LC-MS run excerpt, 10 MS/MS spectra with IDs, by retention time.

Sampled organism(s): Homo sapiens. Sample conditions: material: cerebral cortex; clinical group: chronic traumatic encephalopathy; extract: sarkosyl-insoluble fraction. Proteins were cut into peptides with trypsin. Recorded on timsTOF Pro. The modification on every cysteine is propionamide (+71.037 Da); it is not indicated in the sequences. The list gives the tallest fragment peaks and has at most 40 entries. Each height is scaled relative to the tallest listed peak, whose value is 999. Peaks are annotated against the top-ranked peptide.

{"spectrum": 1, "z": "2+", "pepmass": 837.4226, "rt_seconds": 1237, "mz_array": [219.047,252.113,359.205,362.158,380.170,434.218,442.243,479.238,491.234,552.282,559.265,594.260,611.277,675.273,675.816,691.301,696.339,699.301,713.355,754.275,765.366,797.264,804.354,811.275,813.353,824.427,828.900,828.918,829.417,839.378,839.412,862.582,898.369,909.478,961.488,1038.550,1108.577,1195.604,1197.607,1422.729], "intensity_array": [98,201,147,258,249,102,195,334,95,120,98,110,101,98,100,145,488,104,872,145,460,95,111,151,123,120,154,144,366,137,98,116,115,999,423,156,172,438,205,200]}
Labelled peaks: b2 = 252.113, y3 = 359.205, b3-H2O = 362.158, b3 = 380.170, b4 = 479.238, y6-NH3 = 696.339, y6 = 713.355, b7 = 765.366, precursor-NH3^2 = 828.900, y8 = 909.478, b9 = 961.488, y10 = 1108.577, y11 = 1195.604, y13 = 1422.729
Ranked matches:
  HNQVSAQPVPQEPSR 99%
Modified residues: none; Calculated monoisotopic mass: 1672.8281 Da; Intensity explained: 61%; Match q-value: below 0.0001

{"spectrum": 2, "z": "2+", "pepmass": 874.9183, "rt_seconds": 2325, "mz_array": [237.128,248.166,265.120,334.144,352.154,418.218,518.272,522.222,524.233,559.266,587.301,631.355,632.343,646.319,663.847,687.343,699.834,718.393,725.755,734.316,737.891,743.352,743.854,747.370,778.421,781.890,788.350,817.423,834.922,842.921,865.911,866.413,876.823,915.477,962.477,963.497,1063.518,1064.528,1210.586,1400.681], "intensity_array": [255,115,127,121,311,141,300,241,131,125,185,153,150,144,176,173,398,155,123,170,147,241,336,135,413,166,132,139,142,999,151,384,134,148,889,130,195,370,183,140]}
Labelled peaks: y5 = 518.272, b6 = 559.266, y6 = 631.355, y11^2 = 646.319, b7 = 687.343, y7 = 778.421, y14^2 = 781.890, y15^2 = 817.423, precursor-H2O^2 = 865.911, precursor-NH3^2 = 866.413, y8 = 915.477
Ranked matches:
  DAATVTQM[+15.9949]HFLTGQGR 99%
Modified residues: oxidation on M8; Calculated monoisotopic mass: 1747.8312 Da; Intensity explained: 25%; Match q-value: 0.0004
Another precursor seems to contribute: TYSTSFTPM[+15.9949]YHAVTK, charge 2, m/z 875.42; its peaks: b2 = 265.120, b3 = 352.154, y6 = 718.393, b7 = 788.350, y8 = 962.477

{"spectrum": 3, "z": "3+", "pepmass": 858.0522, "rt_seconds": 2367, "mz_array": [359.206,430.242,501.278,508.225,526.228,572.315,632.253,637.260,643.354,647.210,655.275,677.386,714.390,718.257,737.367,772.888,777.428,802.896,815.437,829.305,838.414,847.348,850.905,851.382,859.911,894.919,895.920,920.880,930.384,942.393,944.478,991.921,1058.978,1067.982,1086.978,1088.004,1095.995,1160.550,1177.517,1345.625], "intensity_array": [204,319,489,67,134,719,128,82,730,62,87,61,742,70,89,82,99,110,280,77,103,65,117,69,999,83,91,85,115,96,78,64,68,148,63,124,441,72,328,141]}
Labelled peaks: y3 = 359.206, y4 = 430.242, y5 = 501.278, b5-H2O = 508.225, b5 = 526.228, y6 = 572.315, b6-H2O = 637.260, y7 = 643.354, b6 = 655.275, y8 = 714.390, y16^2 = 737.367, y17^2 = 772.888, y9 = 815.437, y19^2 = 894.919, b18-H2O^2 = 920.880, y10 = 944.478, b20-H2O^2 = 991.921, y22-NH3^2 = 1058.978, y23-H2O^2 = 1086.978, y23^2 = 1095.995, y12 = 1160.550, y24^2 = 1177.517, y15 = 1345.625
Ranked matches:
  AFYGSEEDEAKGAGSEETAAAAAPSR 99%
Modified residues: none; Calculated monoisotopic mass: 2571.1361 Da; Intensity explained: 68%; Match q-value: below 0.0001

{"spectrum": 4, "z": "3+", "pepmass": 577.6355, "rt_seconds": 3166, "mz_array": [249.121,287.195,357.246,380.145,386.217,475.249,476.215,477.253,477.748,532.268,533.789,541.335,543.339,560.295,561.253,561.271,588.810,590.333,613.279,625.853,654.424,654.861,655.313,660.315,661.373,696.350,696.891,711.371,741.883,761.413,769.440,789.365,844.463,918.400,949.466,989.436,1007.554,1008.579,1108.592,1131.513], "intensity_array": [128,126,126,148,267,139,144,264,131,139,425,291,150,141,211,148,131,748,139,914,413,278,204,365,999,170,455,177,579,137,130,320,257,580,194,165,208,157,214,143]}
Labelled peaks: b2 = 249.121, y3 = 357.246, internal-TCTV = 476.215, y5 = 541.335, y6 = 654.424, y12^2 = 654.861, y13^2 = 741.883, y7 = 769.440, y9 = 1007.554, y10 = 1108.592
Ranked matches:
  FTCTVTHTDLPSPLK 99%
Modified residues: only the fixed ones; Calculated monoisotopic mass: 1729.8709 Da; Intensity explained: 23%; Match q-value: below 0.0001

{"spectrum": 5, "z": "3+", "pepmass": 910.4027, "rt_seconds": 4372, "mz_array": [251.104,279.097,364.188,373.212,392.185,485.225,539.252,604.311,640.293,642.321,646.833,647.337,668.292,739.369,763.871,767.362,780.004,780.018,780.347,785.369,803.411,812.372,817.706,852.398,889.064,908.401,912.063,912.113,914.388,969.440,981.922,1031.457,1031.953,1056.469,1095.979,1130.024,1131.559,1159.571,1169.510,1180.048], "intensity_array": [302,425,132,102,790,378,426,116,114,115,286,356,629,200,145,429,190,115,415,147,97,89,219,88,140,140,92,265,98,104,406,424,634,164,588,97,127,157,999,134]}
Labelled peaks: a2 = 251.104, b2 = 279.097, a3 = 364.188, b3 = 392.185, y8^2 = 485.225, b4 = 539.252, y11^2 = 646.833, y11^2 M+1 = 647.337, b5 = 668.292, a6 = 739.369, y13^2 = 763.871, b6 = 767.362, y20^3 = 817.706, precursor-CH4SO^3 = 889.064, y15^2 = 908.401, b7 = 914.388, y8 = 969.440, y16^2 = 981.922, y17^2 = 1031.457, y17^2 M+1 = 1031.953, y18^2 = 1095.979, y19^2 = 1169.510
Ranked matches:
  DYIFEVM[+15.9949]DCSM[+15.9949]PLIGEHQVEDR 90%
Modified residues: oxidation on M7 and oxidation on M11; Calculated monoisotopic mass: 2728.1819 Da; Intensity explained: 76%; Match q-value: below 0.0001

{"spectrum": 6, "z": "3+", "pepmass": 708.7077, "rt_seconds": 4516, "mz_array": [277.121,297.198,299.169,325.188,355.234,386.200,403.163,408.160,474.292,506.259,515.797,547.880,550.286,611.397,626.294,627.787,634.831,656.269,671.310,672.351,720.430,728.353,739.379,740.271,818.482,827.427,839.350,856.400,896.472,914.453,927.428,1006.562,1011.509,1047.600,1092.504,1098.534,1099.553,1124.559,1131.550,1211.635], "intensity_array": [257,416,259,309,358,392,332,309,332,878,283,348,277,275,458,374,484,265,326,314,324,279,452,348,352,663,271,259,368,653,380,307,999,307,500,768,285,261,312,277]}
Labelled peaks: b3 = 355.234, internal-LCD = 403.163, y4 = 474.292, y9^2 = 506.259, b5-H2O = 626.294, y12^2 = 634.831, b6-H2O = 739.379, y7 = 827.427, y8 = 914.453, y9 = 1011.509, y10 = 1098.534, y11 = 1211.635
Ranked matches:
  QLLCDLVGISPSSEHDVLK 90%
Modified residues: only the fixed ones; Calculated monoisotopic mass: 2123.0933 Da; Intensity explained: 43%; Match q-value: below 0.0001

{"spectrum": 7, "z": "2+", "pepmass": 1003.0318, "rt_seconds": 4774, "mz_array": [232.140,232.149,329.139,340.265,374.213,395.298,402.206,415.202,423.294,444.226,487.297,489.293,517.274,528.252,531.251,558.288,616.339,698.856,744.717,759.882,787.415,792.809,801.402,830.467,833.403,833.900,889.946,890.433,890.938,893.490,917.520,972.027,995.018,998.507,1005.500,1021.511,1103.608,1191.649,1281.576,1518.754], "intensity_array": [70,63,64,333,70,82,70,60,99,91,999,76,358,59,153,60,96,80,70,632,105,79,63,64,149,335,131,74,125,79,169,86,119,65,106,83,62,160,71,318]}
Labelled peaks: b3 = 340.265, internal-ILM[+15.9949] = 374.213, internal-LM[+15.9949]PG = 415.202, b4 = 487.297, y5 = 517.274, y6 = 616.339, y15^2 = 759.882, y16-CH4SO^2 = 801.402, y8 = 830.467, y16^2 = 833.403, y17^2 = 889.946, y9 = 917.520, y11 = 1103.608, y15 = 1518.754
Ranked matches:
  IILM[+15.9949]PGCSSVSTLVAEAAR 90%
Modified residues: oxidation on M4; Calculated monoisotopic mass: 2004.0384 Da; Intensity explained: 58%; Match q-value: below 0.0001

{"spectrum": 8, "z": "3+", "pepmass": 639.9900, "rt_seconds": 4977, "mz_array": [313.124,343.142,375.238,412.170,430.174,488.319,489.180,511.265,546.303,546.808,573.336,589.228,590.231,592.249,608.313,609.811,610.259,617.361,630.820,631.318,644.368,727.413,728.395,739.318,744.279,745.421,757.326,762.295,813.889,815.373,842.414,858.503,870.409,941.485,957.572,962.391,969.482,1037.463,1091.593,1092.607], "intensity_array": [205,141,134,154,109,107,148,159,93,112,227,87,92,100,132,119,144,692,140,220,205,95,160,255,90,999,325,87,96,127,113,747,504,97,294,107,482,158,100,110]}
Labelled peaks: b3 = 343.142, y3 = 375.238, internal-PCAS = 430.174, y4 = 488.319, y5 = 617.361, y6-H2O = 727.413, y6-NH3 = 728.395, b7-H2O = 744.279, y6 = 745.421, b7 = 762.295, y7 = 858.503, y8 = 957.572
Ranked matches:
  ACPCASSAQVLQELLSR 99%
Modified residues: only the fixed ones; Calculated monoisotopic mass: 1916.9448 Da; Intensity explained: 43%; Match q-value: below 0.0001

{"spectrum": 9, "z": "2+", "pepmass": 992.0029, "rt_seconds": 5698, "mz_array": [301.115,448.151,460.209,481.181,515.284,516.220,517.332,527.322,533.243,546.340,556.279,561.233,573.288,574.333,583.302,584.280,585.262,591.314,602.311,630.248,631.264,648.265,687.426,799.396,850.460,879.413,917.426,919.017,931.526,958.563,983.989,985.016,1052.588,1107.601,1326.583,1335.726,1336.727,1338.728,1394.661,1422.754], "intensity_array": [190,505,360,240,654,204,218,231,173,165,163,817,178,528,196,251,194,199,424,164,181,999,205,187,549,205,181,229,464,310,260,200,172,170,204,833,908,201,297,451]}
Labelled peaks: b3 = 301.115, b4 = 448.151, b5 = 561.233, y4 = 574.333, b6-H2O = 630.248, b6 = 648.265, y5 = 687.426, y11 = 1335.726, y11 M+1 = 1336.727, y12 = 1422.754
Ranked matches:
  DGQM[+15.9949]LSPSSLYTIWLQK 90%
Modified residues: oxidation on M4; Calculated monoisotopic mass: 1981.9819 Da; Intensity explained: 42%; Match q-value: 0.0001

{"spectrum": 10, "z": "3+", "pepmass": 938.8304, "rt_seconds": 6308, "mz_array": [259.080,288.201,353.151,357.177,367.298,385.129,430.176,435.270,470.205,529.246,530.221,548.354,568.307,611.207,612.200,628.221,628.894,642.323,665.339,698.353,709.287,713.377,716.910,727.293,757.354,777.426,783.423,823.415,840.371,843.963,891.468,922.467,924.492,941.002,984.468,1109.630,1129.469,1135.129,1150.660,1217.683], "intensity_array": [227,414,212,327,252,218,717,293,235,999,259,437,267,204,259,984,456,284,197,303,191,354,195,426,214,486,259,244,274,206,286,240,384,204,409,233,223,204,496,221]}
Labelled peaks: y2 = 288.201, internal-PSAT = 357.177, b3 = 430.176, y3 = 435.270, b4 = 529.246, y4 = 548.354, b5 = 642.323, b6 = 757.354, y16^2 = 843.963, b8 = 984.468, y22-NH3^2 = 1135.129, y11 = 1217.683
Ranked matches:
  [+42.0106]-MQQVLDNLGSLPSATGAAELDLIFLR 90%
Modified residues: acetylation on the N-terminus; Calculated monoisotopic mass: 2813.4633 Da; Intensity explained: 36%; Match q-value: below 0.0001